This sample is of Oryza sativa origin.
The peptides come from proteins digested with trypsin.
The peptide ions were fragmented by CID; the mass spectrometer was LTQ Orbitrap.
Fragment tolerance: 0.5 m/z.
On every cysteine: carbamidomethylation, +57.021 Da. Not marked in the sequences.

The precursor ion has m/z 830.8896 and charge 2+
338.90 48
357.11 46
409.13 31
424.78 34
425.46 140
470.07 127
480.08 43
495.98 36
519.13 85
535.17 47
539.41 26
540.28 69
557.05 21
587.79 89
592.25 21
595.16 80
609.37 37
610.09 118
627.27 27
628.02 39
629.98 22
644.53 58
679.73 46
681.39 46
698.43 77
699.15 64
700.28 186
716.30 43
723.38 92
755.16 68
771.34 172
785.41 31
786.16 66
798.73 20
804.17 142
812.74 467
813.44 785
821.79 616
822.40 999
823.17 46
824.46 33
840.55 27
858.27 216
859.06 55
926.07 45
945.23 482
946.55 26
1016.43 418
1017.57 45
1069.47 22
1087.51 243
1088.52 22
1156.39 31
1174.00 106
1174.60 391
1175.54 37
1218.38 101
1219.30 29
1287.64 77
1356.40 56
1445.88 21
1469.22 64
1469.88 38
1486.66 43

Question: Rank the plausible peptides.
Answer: QSSALSAASSACDHIR - very high, 99%

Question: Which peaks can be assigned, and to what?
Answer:
m/z 357.11: b4-NH3
m/z 470.07: b5-NH3
m/z 540.28: y4
m/z 587.79: y11^2+
m/z 627.27: b7-H2O
m/z 698.43: b8-H2O
m/z 700.28: y5
m/z 716.30: b8
m/z 723.38: y14^2+
m/z 771.34: y6
m/z 785.41: b9-H2O
m/z 821.79: prec-H2O^2+
m/z 858.27: y7
m/z 945.23: y8
m/z 1016.43: y9
m/z 1017.57: y9 iso1
m/z 1069.47: y10-H2O
m/z 1087.51: y10
m/z 1088.52: y10 iso1
m/z 1174.60: y11
m/z 1175.54: y11 iso1
m/z 1218.38: b13-H2O
m/z 1219.30: b13-H2O iso1
m/z 1287.64: y12
m/z 1486.66: b15

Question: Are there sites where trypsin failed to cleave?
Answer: Zero missed sites.

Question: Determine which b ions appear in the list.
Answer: b8 and b15.

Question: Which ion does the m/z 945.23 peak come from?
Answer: Identity of m/z 945.23: y8 - the last 8 residues (SSACDHIR), charge 1+.